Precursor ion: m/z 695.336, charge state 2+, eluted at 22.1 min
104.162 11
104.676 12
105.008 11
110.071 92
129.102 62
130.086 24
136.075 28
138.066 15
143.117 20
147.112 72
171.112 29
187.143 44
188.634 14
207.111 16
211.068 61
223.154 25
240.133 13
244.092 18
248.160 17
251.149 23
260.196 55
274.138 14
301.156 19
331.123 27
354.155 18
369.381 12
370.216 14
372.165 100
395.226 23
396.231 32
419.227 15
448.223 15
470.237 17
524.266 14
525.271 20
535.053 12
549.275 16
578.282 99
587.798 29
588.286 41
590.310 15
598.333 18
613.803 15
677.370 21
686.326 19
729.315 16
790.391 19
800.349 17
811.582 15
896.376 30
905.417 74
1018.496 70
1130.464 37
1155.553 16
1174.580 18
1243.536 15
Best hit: YAHLDEASQDIK
Confidence: 0.99
Mods: none; Theoretical neutral mass: 1388.6572 Da; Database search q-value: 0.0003; From protein: Fascin (LOC116297236, A0A6P8I187); Location: 140-151; Order not fixed by the main ion series: S8-D10
Ions assigned:
104.162 11 n/a
104.676 12 n/a
105.008 11 n/a
110.071 92 imm H
129.102 62 y1-18
130.086 24 y1-17
136.075 28 imm Y
138.066 15 n/a
143.117 20 n/a
147.112 72 y1
171.112 29 n/a
187.143 44 n/a
188.634 14 n/a
207.111 16 a2
211.068 61 n/a
223.154 25 internal HL-28
240.133 13 n/a
244.092 18 internal QD
248.160 17 n/a
251.149 23 internal HL
260.196 55 y2
274.138 14 n/a
301.156 19 n/a
331.123 27 internal SQD
354.155 18 b3-18
369.381 12 n/a
370.216 14 n/a
372.165 100 b3
395.226 23 n/a
396.231 32 n/a
419.227 15 n/a
448.223 15 n/a
470.237 17 n/a
524.266 14 n/a
525.271 20 n/a
535.053 12 n/a
549.275 16 n/a
578.282 99 y10^2
587.798 29 n/a
588.286 41 n/a
590.310 15 y5
598.333 18 n/a
613.803 15 y11^2
677.370 21 n/a
686.326 19 prec-18^2
729.315 16 b6
790.391 19 y7
800.349 17 b7
811.582 15 n/a
896.376 30 n/a
905.417 74 y8
1018.496 70 y9
1130.464 37 b10
1155.553 16 y10
1174.580 18 n/a
1243.536 15 b11

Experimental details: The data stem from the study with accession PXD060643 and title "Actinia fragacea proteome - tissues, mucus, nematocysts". The origin of the sample is Actinia fragacea. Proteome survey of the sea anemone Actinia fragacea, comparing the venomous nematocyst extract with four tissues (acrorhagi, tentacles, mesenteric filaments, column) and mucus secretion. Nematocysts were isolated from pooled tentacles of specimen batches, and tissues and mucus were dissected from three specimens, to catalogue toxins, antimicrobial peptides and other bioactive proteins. The protease used was trypsin. Instrument for these spectra: Q Exactive HF.